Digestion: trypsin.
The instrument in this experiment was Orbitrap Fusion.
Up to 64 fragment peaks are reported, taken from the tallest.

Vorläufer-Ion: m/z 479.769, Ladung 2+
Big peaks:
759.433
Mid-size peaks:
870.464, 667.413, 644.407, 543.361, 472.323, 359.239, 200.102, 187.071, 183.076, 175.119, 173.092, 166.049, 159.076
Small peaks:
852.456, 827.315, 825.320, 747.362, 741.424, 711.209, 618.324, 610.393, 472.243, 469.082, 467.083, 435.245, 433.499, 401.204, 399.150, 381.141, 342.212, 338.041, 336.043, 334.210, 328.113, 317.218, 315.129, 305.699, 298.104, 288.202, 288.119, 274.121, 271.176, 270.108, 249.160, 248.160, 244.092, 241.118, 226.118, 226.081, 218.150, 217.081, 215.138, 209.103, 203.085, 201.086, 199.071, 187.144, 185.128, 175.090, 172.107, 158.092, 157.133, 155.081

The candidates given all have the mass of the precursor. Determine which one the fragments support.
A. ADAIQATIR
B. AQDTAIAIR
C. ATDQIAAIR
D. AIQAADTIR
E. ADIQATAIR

AQDTAIAIR, labeled B.

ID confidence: almost certain
Assigned peaks:
* 759.433 = y(7)
* 644.407 = y(6)
* 200.102 = b(2)
* 183.076 = b(2)-NH3
* 175.119 = y(1)
* 543.361 = y(5)
* 359.239 = y(3)
* 472.323 = y(4)
* 870.464 = y(8)-NH3
* 173.092 = int. TA
* 741.424 = y(7)-H2O
* 435.245 = y(8)-H2O^2+
* 155.081 = int. TA-H2O
* 244.092 = int. QD
* 315.129 = b(3)
* 270.108 = int. DTA-H2O
* 342.212 = y(3)-NH3
* 288.119 = int. DTA
* 271.176 = y(2)-NH3
* 157.133 = int. AI-CO
* 185.128 = int. AI
* 288.202 = y(2)
* 158.092 = y(1)-NH3
* 399.150 = b(4)-NH3
* 298.104 = b(3)-NH3
* 172.107 = a(2)
* 199.071 = int. DT-H2O
* 217.081 = int. DT
* 401.204 = int. DTAI